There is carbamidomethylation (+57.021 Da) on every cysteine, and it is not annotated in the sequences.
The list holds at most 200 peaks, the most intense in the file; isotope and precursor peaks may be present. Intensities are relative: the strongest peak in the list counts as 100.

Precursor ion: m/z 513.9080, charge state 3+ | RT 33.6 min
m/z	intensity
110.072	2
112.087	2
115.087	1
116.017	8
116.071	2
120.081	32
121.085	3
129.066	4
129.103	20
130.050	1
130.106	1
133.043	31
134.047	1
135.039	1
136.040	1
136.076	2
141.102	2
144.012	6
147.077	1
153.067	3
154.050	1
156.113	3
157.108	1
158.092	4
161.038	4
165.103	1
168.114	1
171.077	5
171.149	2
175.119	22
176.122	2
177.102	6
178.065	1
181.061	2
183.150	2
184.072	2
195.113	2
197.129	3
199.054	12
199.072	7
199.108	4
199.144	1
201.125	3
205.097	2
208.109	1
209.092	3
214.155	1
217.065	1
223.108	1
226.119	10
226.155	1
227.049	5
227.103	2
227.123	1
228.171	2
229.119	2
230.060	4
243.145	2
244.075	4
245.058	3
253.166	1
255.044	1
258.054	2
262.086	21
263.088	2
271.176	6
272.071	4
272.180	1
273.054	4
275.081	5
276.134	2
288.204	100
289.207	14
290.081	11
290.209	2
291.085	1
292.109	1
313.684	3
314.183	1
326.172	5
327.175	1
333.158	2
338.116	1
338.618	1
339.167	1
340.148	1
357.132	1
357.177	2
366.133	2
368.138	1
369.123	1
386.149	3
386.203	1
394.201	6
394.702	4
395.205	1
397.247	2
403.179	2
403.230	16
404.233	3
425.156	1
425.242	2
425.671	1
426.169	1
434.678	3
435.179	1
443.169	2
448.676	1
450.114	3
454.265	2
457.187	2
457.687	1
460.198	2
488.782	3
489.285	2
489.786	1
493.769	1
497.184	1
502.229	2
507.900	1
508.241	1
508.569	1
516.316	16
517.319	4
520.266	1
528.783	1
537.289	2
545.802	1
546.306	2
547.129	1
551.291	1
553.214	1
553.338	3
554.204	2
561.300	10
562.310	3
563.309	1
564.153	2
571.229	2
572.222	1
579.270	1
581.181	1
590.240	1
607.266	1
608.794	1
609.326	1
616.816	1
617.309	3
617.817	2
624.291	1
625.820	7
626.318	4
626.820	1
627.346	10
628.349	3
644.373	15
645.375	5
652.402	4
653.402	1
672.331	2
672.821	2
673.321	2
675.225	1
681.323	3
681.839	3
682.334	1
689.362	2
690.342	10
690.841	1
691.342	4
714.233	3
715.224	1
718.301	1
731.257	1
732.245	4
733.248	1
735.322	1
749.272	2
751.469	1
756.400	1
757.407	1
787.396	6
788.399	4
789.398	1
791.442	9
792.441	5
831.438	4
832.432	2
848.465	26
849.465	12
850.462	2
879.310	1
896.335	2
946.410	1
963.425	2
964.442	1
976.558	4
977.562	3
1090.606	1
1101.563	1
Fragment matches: 112.087: imm. R-NH3, 120.081: imm. F, 121.085: imm. F isotope, 133.043: a1+, 134.047: a1+ isotope, 157.108: y1-H2O+, 158.092: y1-NH3+, 175.119: y1+, 176.122: y1+ isotope, 177.102: int GF-CO, 201.125: int LD-CO, 205.097: int GF, 229.119: int LD, 243.145: int NK, 262.086: a2+, 263.088: a2+ isotope, 271.176: y2-NH3+, 272.071: b2-H2O+, 272.180: y2-NH3+ isotope, 275.081: int CN, 276.134: int FQ, 288.204: y2+, 289.207: y2+ isotope, 290.081: b2+, 290.209: y2+ 2nd isotope, 291.085: b2+ isotope, 313.684: y5-H2O++, 314.183: y5-H2O++ isotope, 333.158: int GFQ, 338.116: b5-NH3++, 338.618: b5-NH3++ isotope, 357.177: int QLD, 366.133: b6-H2O++, 386.203: y3-NH3+, 403.179: int CNK, 403.230: y3+, 404.233: y3+ isotope, 448.676: b7++, 450.114: b3+, 460.198: int CNKG, 488.782: y8++, 489.285: y8++ isotope, 489.786: y8++ 2nd isotope, 507.900: parent-H2O+++, 516.316: y4+, 517.319: y4+ isotope, 537.289: y9-NH3++, 545.802: y9++, 547.129: b4-NH3+, 564.153: b4+, 616.816: y10-H2O++, 617.309: y10-NH3++, 625.820: y10++, 626.318: y10++ isotope, 626.820: y10++ 2nd isotope, 627.346: y5-NH3+, 628.349: y5-NH3+ isotope, 644.373: y5+, 645.375: y5+ isotope, 675.225: b5-NH3+, 690.342: y11++, 690.841: y11++ isotope, 731.257: b6-H2O+, 732.245: b6-NH3+, 733.248: b6-NH3+ isotope, 749.272: b6+, 791.442: y6+, 792.441: y6+ isotope, 831.438: y7-NH3+, 848.465: y7+, 849.465: y7+ isotope, 850.462: y7+ 2nd isotope, 879.310: b7-NH3+, 896.335: b7+, 976.558: y8+, 977.562: y8+ isotope, 1090.606: y9+
Sequence: CECNKGFQLDLR 99%
PTMs: only the fixed ones | Elemental formula: C63H102N20O21S2 | Monoisotopic mass: 1538.6970 Da | Mass error: +3.4 ppm | Backbone bonds with an ion: 11 of 11

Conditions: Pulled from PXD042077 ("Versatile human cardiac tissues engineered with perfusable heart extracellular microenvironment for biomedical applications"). The biological material was derived from Sus scrofa domesticus. Conditions of this sample: material: decellularized heart extracellular matrix hydrogel. Digestion of the proteins employed trypsin. Spectra were recorded on Q Exactive HF using HCD fragmentation.